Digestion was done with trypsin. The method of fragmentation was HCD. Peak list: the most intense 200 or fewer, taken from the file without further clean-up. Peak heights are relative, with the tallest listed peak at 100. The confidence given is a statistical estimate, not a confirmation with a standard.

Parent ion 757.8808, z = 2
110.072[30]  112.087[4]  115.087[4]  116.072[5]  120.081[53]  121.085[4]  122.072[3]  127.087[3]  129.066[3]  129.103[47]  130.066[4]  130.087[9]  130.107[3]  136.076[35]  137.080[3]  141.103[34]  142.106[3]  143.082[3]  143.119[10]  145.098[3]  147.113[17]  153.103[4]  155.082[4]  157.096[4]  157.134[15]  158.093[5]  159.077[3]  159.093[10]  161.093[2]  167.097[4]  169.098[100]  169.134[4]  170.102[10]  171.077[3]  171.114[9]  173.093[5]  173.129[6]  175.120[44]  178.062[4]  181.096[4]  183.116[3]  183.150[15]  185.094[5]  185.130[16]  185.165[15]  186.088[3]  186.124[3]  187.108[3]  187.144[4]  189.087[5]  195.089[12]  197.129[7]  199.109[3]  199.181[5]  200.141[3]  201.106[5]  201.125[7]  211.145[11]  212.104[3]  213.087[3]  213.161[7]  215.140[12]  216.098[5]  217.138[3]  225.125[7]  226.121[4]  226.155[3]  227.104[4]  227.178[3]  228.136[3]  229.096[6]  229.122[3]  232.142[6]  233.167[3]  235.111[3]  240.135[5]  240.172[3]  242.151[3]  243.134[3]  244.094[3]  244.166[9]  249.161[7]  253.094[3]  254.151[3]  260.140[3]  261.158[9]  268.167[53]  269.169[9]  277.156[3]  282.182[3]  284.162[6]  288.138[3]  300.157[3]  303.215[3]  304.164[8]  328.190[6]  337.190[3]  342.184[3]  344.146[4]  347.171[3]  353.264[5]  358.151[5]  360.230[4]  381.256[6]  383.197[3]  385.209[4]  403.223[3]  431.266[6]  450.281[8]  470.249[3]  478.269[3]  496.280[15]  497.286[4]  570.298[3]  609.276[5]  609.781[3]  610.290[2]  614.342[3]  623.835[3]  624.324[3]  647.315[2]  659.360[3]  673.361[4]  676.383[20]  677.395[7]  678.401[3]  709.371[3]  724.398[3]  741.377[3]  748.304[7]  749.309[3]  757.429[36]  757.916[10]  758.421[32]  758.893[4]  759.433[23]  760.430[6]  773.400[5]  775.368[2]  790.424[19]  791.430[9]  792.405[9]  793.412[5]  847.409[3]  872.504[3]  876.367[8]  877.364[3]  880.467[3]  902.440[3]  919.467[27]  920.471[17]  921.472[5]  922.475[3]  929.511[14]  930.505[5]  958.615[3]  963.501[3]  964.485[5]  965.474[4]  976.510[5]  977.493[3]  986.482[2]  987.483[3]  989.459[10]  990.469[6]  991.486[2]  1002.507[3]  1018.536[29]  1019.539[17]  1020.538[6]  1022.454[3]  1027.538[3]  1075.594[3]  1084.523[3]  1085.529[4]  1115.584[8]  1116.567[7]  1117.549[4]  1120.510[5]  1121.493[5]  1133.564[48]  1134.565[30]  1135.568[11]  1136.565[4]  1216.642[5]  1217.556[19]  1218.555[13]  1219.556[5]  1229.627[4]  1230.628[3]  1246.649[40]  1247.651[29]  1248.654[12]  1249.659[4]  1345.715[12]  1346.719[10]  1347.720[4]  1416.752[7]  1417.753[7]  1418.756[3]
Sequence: AILPMLQAEEDER
Assignment confidence: 90%
Molecular formula: C64H107N17O23S
Calculated monoisotopic mass: 1513.7446 Da
Precursor mass error: +1.6 ppm
Backbone bonds with an ion: 8 of 12
Neutral mass: 1513.747 Da
Annotated peaks: 112.087 (immonium R-NH3), 157.134 (a2), 158.093 (y1-NH3), 175.120 (y1), 185.130 (b2), 304.164 (y2), 609.276 (y10^2), 609.781 (y10^2+i), 748.304 (y6), 749.309 (y6+i), 876.367 (y7), 877.364 (y7+i), 989.459 (y8), 990.469 (y8+i), 1120.510 (y9), 1217.556 (y10), 1218.555 (y10+i), 1219.556 (y10+2i)